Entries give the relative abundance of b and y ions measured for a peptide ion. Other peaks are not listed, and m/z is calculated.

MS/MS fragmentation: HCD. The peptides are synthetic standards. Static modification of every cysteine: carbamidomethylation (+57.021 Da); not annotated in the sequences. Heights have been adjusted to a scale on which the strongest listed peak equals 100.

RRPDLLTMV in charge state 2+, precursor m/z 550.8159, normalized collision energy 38
	[118.086, 7%] [y1]
	[249.127, 9%] [y2]
	[263.148, 100%] [b4^2+]
	[313.210, 4%] [b2]
	[319.690, 18%] [b5^2+]
	[350.174, 2%] [y3]
	[376.232, 19%] [b6^2+]
	[426.756, 17%] [b7^2+]
	[492.276, 9%] [b8^2+]
	[525.289, 7%] [b4]
	[638.373, 5%] [b5]
	[751.457, 2%] [b6]
	[852.505, 2%] [b7]

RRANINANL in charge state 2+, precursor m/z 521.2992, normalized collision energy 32
	[132.102, 7%] [y1]
	[246.145, 22%] [y2]
	[249.648, 7%] [b4^2+]
	[306.190, 7%] [b5^2+]
	[313.210, 7%] [b2]
	[363.212, 44%] [b6^2+]
	[398.730, 37%] [b7^2+]
	[455.752, 100%] [b8^2+]
	[498.290, 15%] [b4]
	[611.374, 4%] [b5]
	[658.352, 7%] [y6]
	[725.417, 7%] [b6]
	[796.454, 7%] [b7]

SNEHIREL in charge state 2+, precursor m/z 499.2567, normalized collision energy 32
	[132.102, 5%] [y1]
	[202.082, 62%] [b2]
	[331.125, 8%] [b3]
	[334.198, 66%] [y5^2+]
	[369.188, 20%] [b6^2+]
	[398.719, 21%] [y6^2+]
	[417.246, 69%] [y3]
	[433.709, 17%] [b7^2+]
	[455.741, 24%] [y7^2+]
	[468.184, 26%] [b4]
	[530.330, 97%] [y4]
	[581.268, 4%] [b5]
	[667.389, 100%] [y5]
	[737.369, 4%] [b6]
	[796.431, 61%] [y6]
	[910.474, 3%] [y7]

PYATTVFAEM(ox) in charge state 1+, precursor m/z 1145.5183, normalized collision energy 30
	[166.053, 13%] [y1]
	[261.123, 51%] [b2]
	[295.096, 17%] [y2]
	[332.160, 100%] [b3]
	[366.133, 21%] [y3]
	[433.208, 59%] [b4]
	[513.201, 25%] [y4]
	[534.256, 42%] [b5]
	[633.324, 31%] [b6]
	[780.393, 12%] [b7]

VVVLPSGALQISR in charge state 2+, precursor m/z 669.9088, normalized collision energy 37
	[175.119, 4%] [y1]
	[199.144, 100%] [b2]
	[262.151, 3%] [y2]
	[298.213, 44%] [b3]
	[375.235, 3%] [y3]
	[411.297, 1%] [b4]
	[464.764, 12%] [y9^2+]
	[503.294, 3%] [y4]
	[616.378, 3%] [y5]
	[687.415, 1%] [y6]
	[744.436, 7%] [y7]
	[831.468, 11%] [y8]
	[928.521, 68%] [y9]
	[1041.605, 8%] [y10]
	[1140.674, 7%] [y11]

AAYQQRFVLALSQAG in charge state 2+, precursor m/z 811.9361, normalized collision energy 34
	[143.081, 5%] [b2]
	[147.076, 6%] [y2]
	[275.135, 13%] [y3]
	[306.145, 5%] [b3]
	[362.167, 14%] [y4]
	[433.219, 19%] [b7^2+]
	[434.203, 4%] [b4]
	[475.251, 2%] [y5]
	[482.754, 29%] [b8^2+]
	[539.296, 50%] [b9^2+]
	[574.814, 23%] [b10^2+]
	[659.372, 3%] [y7]
	[718.363, 20%] [b6]
	[774.420, 4%] [b14^2+]
	[865.432, 20%] [b7]
	[964.500, 59%] [b8]
	[1061.610, 6%] [y10]
	[1077.584, 54%] [b9]
	[1148.621, 100%] [b10]
	[1189.669, 4%] [y11]
	[1261.705, 47%] [b11]
	[1317.727, 4%] [y12]
	[1348.737, 21%] [b12]

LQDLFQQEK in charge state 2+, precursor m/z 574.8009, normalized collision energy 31
	[147.113, 5%] [y1]
	[242.150, 31%] [b2]
	[276.155, 2%] [y2]
	[357.177, 25%] [b3]
	[404.214, 12%] [y3]
	[470.261, 2%] [b4]
	[518.259, 2%] [y8^2+]
	[532.273, 16%] [y4]
	[679.341, 34%] [y5]
	[792.425, 22%] [y6]
	[907.452, 100%] [y7]
	[1035.510, 9%] [y8]

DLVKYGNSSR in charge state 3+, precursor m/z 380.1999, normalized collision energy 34
	[175.119, 33%] [y1]
	[229.118, 17%] [b2]
	[262.151, 13%] [y2]
	[349.183, 25%] [y3]
	[406.206, 47%] [y7^2+]
	[455.741, 8%] [y8^2+]
	[463.226, 9%] [y4]
	[512.283, 2%] [y9^2+]
	[520.247, 46%] [y5]
	[683.311, 100%] [y6]
	[811.406, 6%] [y7]

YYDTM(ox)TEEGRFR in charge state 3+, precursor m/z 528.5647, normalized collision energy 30
	[175.119, 2%] [y1]
	[268.159, 3%] [y4^2+]
	[322.187, 1%] [y2]
	[327.134, 6%] [b2]
	[332.680, 3%] [y5^2+]
	[397.201, 1%] [y6^2+]
	[442.161, 2%] [b3]
	[447.725, 4%] [y7^2+]
	[521.243, 4%] [y8^2+]
	[535.310, 2%] [y4]
	[571.767, 28%] [y9^2+]
	[629.280, 100%] [y10^2+]
	[664.353, 1%] [y5]
	[710.812, 55%] [y11^2+]